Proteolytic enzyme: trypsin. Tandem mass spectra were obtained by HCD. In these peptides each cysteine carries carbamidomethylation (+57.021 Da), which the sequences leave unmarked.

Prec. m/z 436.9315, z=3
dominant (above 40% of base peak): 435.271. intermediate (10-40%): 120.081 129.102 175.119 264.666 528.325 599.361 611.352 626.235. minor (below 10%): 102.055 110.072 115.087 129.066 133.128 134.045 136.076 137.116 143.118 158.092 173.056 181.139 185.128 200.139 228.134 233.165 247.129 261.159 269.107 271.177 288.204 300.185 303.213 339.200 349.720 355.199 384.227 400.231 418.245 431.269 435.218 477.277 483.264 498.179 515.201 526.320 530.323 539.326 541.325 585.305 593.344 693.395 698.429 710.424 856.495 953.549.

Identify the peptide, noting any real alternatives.
NLKPSAVAPQRK [99%]

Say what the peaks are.
129.10 [y1-H2O], 200.14 [a2], 228.13 [b2], 264.67 [y4²⁺], 300.19 [y5²⁺], 303.21 [y2], 339.20 [b3-NH3], 349.72 [y6²⁺], 355.20 [internal PSAV], 431.27 [y3], 435.27 [b4-H2O], 477.28 [y9²⁺], 528.33 [y4], 541.33 [y10²⁺], 593.34 [b6-H2O], 599.36 [y5], 611.35 [b6], 693.40 [b7-NH3], 698.43 [y6], 710.42 [b7], 856.50 [y8], 953.55 [y9]